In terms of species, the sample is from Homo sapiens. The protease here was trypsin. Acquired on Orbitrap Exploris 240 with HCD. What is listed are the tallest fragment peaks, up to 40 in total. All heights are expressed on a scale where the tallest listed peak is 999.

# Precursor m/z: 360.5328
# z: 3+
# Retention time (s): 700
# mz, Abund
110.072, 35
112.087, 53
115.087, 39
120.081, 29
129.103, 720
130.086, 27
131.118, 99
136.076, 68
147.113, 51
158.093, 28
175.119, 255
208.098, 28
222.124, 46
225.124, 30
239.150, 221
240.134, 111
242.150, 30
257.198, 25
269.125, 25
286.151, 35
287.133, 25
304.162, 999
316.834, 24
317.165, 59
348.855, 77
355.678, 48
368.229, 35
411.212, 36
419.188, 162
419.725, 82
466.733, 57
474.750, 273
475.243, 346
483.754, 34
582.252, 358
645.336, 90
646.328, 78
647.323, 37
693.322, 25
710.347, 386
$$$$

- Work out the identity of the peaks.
  175.12 y1 +R; 304.16 y2 +E; 419.19 y3 +D; 582.25 y4 +Y; 710.35 y5 +K; 355.68 y5 2+; 419.73 y6 2+ +K; 483.75 y7 2+ +Q; 242.15 b2 +IQ; 158.09 y1-NH3; 286.15 y2-H2O; 287.13 y2-NH3; 693.32 y5-NH3; 411.21 y6-NH3 2+; 474.75 y7-H2O 2+; 475.24 y7-NH3 2+; 225.12 b2-NH3; 257.20 internal KK; 112.09 imm(R-NH3); 136.08 imm(Y)

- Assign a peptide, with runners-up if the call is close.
  1) IQKKYDER | 0.99

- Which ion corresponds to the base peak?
  The m/z 304.162 peak is y2, meaning the last 2 residues (ER), charge 1+.

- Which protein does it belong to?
  Small ribosomal subunit protein eS8 (RPS8, P62241), residues 145 to 152.

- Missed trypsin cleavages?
  Number missed: 2, directly after K3 and K4.